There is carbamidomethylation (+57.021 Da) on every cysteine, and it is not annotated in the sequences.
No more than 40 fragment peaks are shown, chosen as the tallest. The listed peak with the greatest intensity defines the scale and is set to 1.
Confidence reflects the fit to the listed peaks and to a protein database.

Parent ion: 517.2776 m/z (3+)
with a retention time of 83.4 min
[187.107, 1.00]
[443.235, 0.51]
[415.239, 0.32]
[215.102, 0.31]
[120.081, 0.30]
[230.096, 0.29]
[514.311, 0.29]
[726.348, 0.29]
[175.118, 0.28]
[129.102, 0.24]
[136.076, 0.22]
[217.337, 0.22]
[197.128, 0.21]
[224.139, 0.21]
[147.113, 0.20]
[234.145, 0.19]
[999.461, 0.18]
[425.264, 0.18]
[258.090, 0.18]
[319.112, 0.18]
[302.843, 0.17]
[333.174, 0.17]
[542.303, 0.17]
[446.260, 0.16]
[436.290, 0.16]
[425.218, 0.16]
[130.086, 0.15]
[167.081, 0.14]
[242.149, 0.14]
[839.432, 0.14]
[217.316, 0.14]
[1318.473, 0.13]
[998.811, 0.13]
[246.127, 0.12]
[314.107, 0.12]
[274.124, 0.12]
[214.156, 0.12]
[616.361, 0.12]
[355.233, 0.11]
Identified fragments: 175.118: y1 | 425.264: y3 | 726.348: y6 | 839.432: y7 | 999.461: y8 | 242.149: b2 | 355.233: b3 | 224.139: b2-H2O | 436.290: b4-H2O | 214.156: a2
Assignment: QLIVPCLGEDHIR (very strong)
Modifications: only the fixed ones | Formula: C67H112N20O20S | Theoretical neutral mass: 1548.8082 Da | Error: +1.8 ppm | Matched intensity: 21% | Backbone bonds with an ion: 7 of 12 | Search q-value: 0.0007 | From protein: 6-phosphogluconolactonase (pgl, B4ESU1) | Protein positions: 140-152 | Species: Proteus mirabilis

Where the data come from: Species in the dataset: Candida albicans and Proteus mirabilis HI4320. Sample details: strain: HI4320; medium: KBM cell culture medium; treatment: none (unconditioned medium); time: 5 h. Enzyme: trypsin. Measured on Q Exactive HF.